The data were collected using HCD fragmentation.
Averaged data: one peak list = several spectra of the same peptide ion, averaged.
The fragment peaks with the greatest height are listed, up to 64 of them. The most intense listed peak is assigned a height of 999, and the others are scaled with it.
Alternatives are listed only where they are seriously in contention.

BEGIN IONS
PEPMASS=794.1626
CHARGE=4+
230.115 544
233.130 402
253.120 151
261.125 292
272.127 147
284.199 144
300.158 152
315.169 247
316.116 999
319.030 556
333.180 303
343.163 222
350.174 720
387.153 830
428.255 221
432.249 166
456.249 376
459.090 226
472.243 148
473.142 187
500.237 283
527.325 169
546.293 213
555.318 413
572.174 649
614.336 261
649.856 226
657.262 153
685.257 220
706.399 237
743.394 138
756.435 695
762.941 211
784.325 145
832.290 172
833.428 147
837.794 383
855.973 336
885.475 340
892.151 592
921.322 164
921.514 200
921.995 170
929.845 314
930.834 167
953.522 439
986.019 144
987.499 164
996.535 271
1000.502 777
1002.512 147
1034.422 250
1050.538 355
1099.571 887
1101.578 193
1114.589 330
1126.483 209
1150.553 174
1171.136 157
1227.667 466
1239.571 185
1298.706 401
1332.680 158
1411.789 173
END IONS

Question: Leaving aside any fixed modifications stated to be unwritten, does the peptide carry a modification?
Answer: No, none to report.

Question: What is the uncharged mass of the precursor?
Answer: Subtract 1.00728 from the m/z and multiply the result by 4: 3172.621 Da.

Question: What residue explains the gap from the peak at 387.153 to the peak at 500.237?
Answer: Gap of 113.084 observed, consistent with residue mass 113.084 for leucine or isoleucine (L/I).

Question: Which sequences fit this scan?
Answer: DAEALYGLLKEEMGEILAKVDEPLNVEGK
Posterior probability: 99%
Close rivals: none found

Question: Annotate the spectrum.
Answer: internal AEA at 272.13, internal GLL at 284.20, internal GEI at 300.16, y3-H2O at 315.17, b3 at 316.12, y3 at 333.18, internal NVE at 343.16, b4 at 387.15, y4 at 432.25, internal LNVE at 456.25, a5 at 472.24, b5 at 500.24, y5 at 546.29, y11 2+ at 614.34, y12 2+ at 649.86, y13 2+ at 706.40, y20 3+ at 743.39, y7 at 756.44, y14 2+ at 762.94, y23 3+ at 837.79, y16 2+ at 855.97, y8 at 885.48, y24 3+ at 892.15, y25 3+ at 929.85, y26 3+ at 953.52, y18 2+ at 986.02, y27 3+ at 996.54, y9 at 1000.50, y19 2+ at 1050.54, y10 at 1099.57, y20 2+ at 1114.59, y21 2+ at 1171.14, y11 at 1227.67, y12 at 1298.71, b12 at 1332.68, y13 at 1411.79

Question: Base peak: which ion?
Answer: That peak, m/z 316.116, is b3: the first 3 residues (DAE), charge 1+.

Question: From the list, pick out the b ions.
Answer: b3, b4, b5 and b12.